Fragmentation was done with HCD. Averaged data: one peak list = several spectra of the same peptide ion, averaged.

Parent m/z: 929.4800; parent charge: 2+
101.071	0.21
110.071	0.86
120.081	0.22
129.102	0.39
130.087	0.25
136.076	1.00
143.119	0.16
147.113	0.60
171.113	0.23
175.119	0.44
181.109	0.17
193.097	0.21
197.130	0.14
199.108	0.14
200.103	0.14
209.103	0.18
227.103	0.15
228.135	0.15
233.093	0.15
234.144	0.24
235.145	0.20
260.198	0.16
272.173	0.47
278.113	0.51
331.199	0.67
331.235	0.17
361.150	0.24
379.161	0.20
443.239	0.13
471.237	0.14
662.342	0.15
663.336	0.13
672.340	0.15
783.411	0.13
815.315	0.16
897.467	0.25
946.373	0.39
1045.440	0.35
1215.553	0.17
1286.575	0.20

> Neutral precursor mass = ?
M = (m/z − 1.00728) × 2 = 1856.945 Da.

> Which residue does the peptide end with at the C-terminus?
It is lysine (K).

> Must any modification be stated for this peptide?
No modification to report.

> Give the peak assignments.
101.071 immonium Q | 110.071 immonium H | 129.102 y1-H2O | 130.087 y1-NH3 | 136.076 immonium Y | 143.119 internal IG-CO | 147.113 y1 | 171.113 internal IG | 181.109 internal AH-CO | 200.103 internal QA | 209.103 internal AH | 235.145 a2 | 260.198 y2 | 331.235 y3 | 443.239 a4 | 471.237 b4 | 946.373 b8 | 1045.440 b9 | 1215.553 b11 | 1286.575 b12

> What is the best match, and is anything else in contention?
VYAHNDDMVIGAIQAIK (confident)